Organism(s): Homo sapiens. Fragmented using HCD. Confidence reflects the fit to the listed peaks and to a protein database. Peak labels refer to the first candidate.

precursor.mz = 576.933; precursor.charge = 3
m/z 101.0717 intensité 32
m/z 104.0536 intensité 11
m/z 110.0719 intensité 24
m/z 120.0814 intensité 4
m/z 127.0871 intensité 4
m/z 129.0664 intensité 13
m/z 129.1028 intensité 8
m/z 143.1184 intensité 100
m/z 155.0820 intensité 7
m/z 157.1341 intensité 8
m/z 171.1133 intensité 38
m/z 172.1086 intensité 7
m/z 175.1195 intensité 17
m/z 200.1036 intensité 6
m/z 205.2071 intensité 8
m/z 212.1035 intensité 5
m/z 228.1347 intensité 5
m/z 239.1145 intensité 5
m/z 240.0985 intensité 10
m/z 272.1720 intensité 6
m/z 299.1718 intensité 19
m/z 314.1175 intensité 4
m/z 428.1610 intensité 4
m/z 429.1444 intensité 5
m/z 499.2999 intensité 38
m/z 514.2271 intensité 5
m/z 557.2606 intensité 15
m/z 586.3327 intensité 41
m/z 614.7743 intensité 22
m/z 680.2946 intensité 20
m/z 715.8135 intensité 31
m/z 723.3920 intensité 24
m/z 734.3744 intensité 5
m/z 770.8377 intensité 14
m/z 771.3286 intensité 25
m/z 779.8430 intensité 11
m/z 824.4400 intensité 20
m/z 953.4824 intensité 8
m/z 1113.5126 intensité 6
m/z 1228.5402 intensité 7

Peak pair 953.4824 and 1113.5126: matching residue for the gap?
They sit 160.0302 apart, and that matches cysteine (C) with carbamidomethylation (residue mass 160.0306).

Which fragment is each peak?
  175.1195 y1
  499.2999 y4
  586.3327 y5
  723.3920 y6
  824.4400 y7
  953.4824 y8
  1113.5126 y9
  557.2606 y9²⁺
  1228.5402 y10
  614.7743 y10²⁺
  680.2946 y11²⁺
  715.8135 y12²⁺
  779.8430 y13²⁺
  171.1133 b2
  299.1718 b3
  770.8377 y13-H2O²⁺
  771.3286 y13-NH3²⁺
  143.1184 a2
  172.1086 int QA-CO
  200.1036 int QA
  228.1347 int VQ
  239.1145 int TH
  101.0717 imm. Q
  104.0536 imm. M
  110.0719 imm. H

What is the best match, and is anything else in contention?
AVQAMDC[Carbamidomethyl]ETHSPQVR
P(correct): 0.99

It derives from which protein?
Dual specificity tyrosine-phosphorylation-regulated kinase 1A (DYRK1A, Q13627), residues 545 to 559.